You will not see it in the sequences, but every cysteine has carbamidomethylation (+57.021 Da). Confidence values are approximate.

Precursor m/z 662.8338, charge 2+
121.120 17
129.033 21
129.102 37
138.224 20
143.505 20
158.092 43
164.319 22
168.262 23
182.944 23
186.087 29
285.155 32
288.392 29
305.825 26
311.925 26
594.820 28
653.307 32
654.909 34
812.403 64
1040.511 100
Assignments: {"y10": 1040.511, "y8": 812.403, "a2": 158.092, "y1-H2O": 129.102, "b3": 285.155, "b2": 186.087}
Assignment: NAVDIGSNHVNGK
Estimated confidence: 90%
Modified residues: none
Elemental formula: C54H89N19O20
Precursor mass error: -0.1 ppm
Species: Flavobacterium johnsoniae
Measured neutral mass: 1323.653 Da
Stretches of unproven order: N1-A2, D4-I5, G6-K13

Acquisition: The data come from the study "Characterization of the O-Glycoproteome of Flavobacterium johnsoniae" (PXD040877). Sample from Flavobacterium johnsoniae UW101. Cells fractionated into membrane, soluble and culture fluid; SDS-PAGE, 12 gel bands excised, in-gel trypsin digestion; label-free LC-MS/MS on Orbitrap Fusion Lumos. Conditions of this sample: strain: UW101; extract: SDS-PAGE gel bands, trypsin digest. Proteins were cut into peptides with trypsin. What were the spectra measured on? Orbitrap Fusion Lumos.